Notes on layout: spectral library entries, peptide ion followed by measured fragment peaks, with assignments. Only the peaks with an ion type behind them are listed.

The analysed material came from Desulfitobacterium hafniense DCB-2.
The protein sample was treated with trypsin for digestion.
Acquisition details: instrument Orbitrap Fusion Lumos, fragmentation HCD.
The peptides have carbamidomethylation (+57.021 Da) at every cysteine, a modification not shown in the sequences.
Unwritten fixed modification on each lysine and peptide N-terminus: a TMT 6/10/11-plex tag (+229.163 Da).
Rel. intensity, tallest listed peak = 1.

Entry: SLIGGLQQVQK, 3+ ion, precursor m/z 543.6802
[
101.072:0.104 (Q immonium);
200.141:0.035 (int. QV-CO);
228.136:0.044 (int. QV);
230.172:0.369 (intact tag);
242.152:0.030 (int. LQ);
244.160:0.042 (y2-NH3^2+);
257.127:0.043 (int. QQ);
317.205:0.084 (b1);
356.196:0.022 (int. QQV);
376.280:0.503 (y1);
402.295:0.056 (a2);
430.291:0.247 (b2);
486.329:0.050 (y2-H2O);
487.313:0.166 (y2-NH3);
504.340:0.571 (y2);
515.382:0.033 (a3);
600.398:0.173 (b4);
603.409:0.276 (y3);
629.425:0.062 (a5);
657.420:1.000 (b5);
714.442:0.080 (y4-NH3);
731.468:0.128 (y4);
742.510:0.169 (a6);
770.505:0.327 (b6);
842.503:0.034 (y5-NH3);
870.569:0.032 (a7);
898.564:0.180 (b7);
1026.624:0.039 (b8)
]
Confidence: very strong

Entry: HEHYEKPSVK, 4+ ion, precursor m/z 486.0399
[
102.056:0.037 (E immonium);
110.072:0.775 (H immonium);
136.077:0.526 (Y immonium);
157.099:0.040 (int. PS-CO);
167.083:0.024 (int. PS-H2O);
185.094:0.056 (int. PS);
230.173:0.739 (intact tag);
239.117:0.029 (int. EH-CO);
248.644:0.030 (b2^2+);
249.101:0.079 (int. EH-H2O);
265.121:0.065 (int. YE-CO);
267.112:0.087 (int. EH);
273.138:0.064 (int. HY-CO);
293.117:0.039 (int. YE);
301.133:0.059 (int. HY);
308.169:0.054 (b3-H2O^2+);
317.174:0.750 (b3^2+);
330.224:0.067 (y4^2+);
339.240:0.113 (a1);
367.236:0.489 (b1);
376.283:0.339 (y1);
398.707:0.144 (b4^2+);
412.167:0.056 (int. EHY-H2O);
428.244:0.116 (b6^3+);
430.177:0.043 (int. EHY);
455.326:0.028 (int. KP);
463.229:0.194 (b5^2+);
468.285:0.183 (a2);
475.353:0.214 (y2);
481.790:0.028 (parent-NH3^4+);
482.630:0.036 (y8^3+);
496.281:1.000 (b2);
508.856:0.485 (y5^2+);
544.375:0.025 (y3-H2O);
562.386:0.384 (y3);
564.373:0.103 (y6-H2O^2+);
573.378:0.473 (y6^2+);
605.346:0.153 (a3);
615.331:0.023 (b3-H2O);
633.341:0.465 (b3);
641.429:0.052 (y4-H2O);
641.862:0.107 (b6^2+);
650.382:0.136 (int. YEK);
654.911:0.597 (y7^2+);
659.439:0.988 (y4);
723.441:0.052 (y8^2+);
768.411:0.027 (a4);
796.407:0.047 (b4);
925.451:0.069 (b5)
]
Confidence: very strong

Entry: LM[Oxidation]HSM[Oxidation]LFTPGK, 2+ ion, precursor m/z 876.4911
[
110.072:0.073 (H immonium);
120.082:0.017 (F immonium);
230.172:0.935 (intact tag);
315.262:0.298 (a1);
343.257:0.394 (b1);
376.279:0.162 (y1);
426.295:0.237 (b2-CH4SO);
433.301:0.066 (y2);
490.294:0.084 (b2);
530.355:1.000 (y3);
563.356:0.150 (b3-CH4SO);
631.403:0.248 (y4);
650.388:0.149 (b4-CH4SO);
714.385:0.028 (b4);
778.470:0.115 (y5);
797.425:0.033 (b5-CH4SO);
891.558:0.073 (y6);
974.591:0.044 (y7-CH4SO);
1057.577:0.026 (b7-CH4SO);
1061.629:0.034 (y8-CH4SO)
]
Confidence: very strong

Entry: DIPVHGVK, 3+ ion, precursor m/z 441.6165
[
110.072:0.776 (H immonium);
167.094:0.026 (int. HG-CO);
195.090:0.106 (int. HG);
230.173:0.166 (intact tag);
294.159:0.031 (int. VHG);
335.220:0.212 (y4^2+);
345.201:0.430 (b1);
376.280:0.342 (y1);
396.239:0.041 (b5^2+);
424.750:0.044 (b6^2+);
430.291:0.230 (a2);
433.281:0.014 (y6^2+);
458.286:1.000 (b2);
475.350:0.191 (y2);
514.361:0.014 (y3-H2O);
532.372:0.947 (y3);
555.340:0.443 (b3);
626.414:0.282 (a4);
654.410:0.550 (b4);
669.432:0.174 (y4);
768.501:0.024 (y5);
865.555:0.011 (y6)
]
Confidence: very strong

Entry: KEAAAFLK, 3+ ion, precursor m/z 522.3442
[
120.082:0.203 (F immonium);
230.172:1.000 (intact tag);
294.221:0.108 (b1^2+);
358.743:0.554 (b2^2+);
376.279:0.770 (y1);
394.261:0.657 (b3^2+);
429.780:0.700 (b4^2+);
465.299:0.811 (b5^2+);
489.365:0.560 (y2);
538.834:0.554 (b6^2+);
587.434:0.073 (b1);
595.377:0.197 (b7^2+);
595.879:0.205 (b7^2+ iso1);
636.434:0.496 (y3);
707.472:0.401 (y4);
716.479:0.120 (b2);
778.509:0.260 (y5);
787.515:0.145 (b3);
830.558:0.068 (a4);
849.547:0.263 (y6);
858.553:0.240 (b4);
901.595:0.085 (a5);
929.591:0.334 (b5);
978.591:0.186 (y7);
1048.666:0.117 (a6);
1076.660:0.278 (b6);
1189.744:0.109 (b7)
]
Confidence: very strong

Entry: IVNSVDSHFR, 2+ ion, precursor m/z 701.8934
[
110.072:0.396 (H immonium);
120.082:0.037 (F immonium);
158.094:0.075 (y1-NH3);
175.121:0.326 (y1);
197.105:0.031 (int. SH-CO);
214.121:0.031 (int. VN);
225.100:0.207 (int. SH);
230.172:0.858 (intact tag);
257.142:0.046 (int. HF-CO);
283.143:0.029 (int. VNS-H2O);
285.137:0.072 (int. HF);
301.153:0.027 (int. VNS);
305.163:0.059 (y2-NH3);
315.262:0.334 (a1);
322.190:0.094 (y2);
340.130:0.024 (int. DSH);
343.258:0.473 (b1);
372.170:0.077 (int. SHF);
414.333:0.036 (a2);
416.181:0.021 (int. NSVD);
424.212:0.021 (y7^2+);
442.224:0.102 (y3-NH3);
442.327:0.192 (b2);
459.251:0.095 (y3);
528.272:0.052 (y4-H2O);
529.256:0.130 (y4-NH3);
532.297:0.039 (b8-H2O^2+);
546.283:1.000 (y4);
556.372:0.133 (b3);
615.407:0.031 (a4);
625.393:0.033 (b4-H2O);
643.404:0.185 (b4);
644.284:0.082 (y5-NH3);
661.311:0.057 (y5);
692.886:0.038 (parent-H2O^2+);
693.379:0.144 (parent-NH3^2+);
714.477:0.032 (a5);
724.464:0.027 (b5-H2O);
742.472:0.091 (b5);
760.378:0.033 (y6);
830.384:0.028 (y7-NH3);
847.411:0.086 (y7);
857.500:0.603 (b6);
916.538:0.053 (a7);
926.523:0.097 (b7-H2O);
944.428:0.088 (y8-NH3);
944.533:0.332 (b7);
961.456:0.200 (y8);
1042.512:0.039 (y9-H2O);
1043.497:0.061 (y9-NH3);
1053.598:0.040 (a8);
1060.525:0.410 (y9);
1081.592:0.044 (b8)
]
Confidence: very strong